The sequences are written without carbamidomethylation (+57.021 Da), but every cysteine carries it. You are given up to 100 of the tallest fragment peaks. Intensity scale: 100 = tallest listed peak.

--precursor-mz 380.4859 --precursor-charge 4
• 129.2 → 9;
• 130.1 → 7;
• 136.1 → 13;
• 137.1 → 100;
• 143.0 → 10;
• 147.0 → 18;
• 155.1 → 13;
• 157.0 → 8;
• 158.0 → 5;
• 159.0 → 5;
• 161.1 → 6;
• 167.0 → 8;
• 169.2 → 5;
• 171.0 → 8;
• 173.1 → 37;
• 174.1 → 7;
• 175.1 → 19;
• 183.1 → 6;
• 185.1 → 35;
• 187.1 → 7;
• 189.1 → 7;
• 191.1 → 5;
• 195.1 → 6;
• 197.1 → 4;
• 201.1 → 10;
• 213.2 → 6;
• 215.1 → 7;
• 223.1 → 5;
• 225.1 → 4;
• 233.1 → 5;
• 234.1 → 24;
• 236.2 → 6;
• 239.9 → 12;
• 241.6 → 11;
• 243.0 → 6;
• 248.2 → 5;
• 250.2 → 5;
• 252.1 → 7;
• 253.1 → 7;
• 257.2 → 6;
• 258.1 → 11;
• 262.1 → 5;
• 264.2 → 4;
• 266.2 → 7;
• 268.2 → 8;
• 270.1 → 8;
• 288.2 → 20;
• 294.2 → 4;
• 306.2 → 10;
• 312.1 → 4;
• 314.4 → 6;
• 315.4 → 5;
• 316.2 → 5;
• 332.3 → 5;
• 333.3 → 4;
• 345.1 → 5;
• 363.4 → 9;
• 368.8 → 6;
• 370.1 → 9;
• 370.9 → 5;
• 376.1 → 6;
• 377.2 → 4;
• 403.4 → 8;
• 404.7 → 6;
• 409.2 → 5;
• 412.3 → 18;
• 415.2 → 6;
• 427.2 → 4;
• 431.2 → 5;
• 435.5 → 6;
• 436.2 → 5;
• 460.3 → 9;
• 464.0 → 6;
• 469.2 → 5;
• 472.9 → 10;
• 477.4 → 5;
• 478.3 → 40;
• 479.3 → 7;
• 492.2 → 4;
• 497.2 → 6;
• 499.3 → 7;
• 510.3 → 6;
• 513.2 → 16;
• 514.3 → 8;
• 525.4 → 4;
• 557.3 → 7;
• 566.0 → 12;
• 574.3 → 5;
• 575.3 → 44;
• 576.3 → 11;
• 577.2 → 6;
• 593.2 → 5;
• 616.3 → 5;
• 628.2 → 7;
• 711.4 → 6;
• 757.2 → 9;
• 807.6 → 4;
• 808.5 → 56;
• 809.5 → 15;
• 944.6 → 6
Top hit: ISSTSVK[+8.0142]PK[+8.0142]PPPVR[+10.0083]
Reliability: secure, 99%
Also possible: -
Modified residues: a heavy SILAC label on K7, a heavy SILAC label on K9 and a heavy SILAC label on R14
Share of listed intensity explained: 31%
Bond coverage: 5 of 13
Protein match: Calpain-7 (CAPN7, Q9Y6W3)
Species: Homo sapiens
Measured neutral mass: 1517.914 Da
Ions assigned:
- 173.1: a2+
- 183.1: b2-H2O+
- 185.1: y1+
- 201.1: b2+
- 239.9: y4++
- 266.2: y2-H2O+
- 270.1: b3-H2O+
- 288.2: b3+ or y5++
- 460.3: y4-H2O+
- 472.9: y8++ or b9++
- 478.3: y4+
- 479.3: y4+ isotope
- 566.0: y10++
- 575.3: y5+ or b6+
- 616.3: y11++
- 808.5: y7+ or b8+

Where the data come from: The specimen is from Homo sapiens. The experiment used Orbitrap Fusion as its mass spectrometer. Fragment tolerance: 0.5 m/z.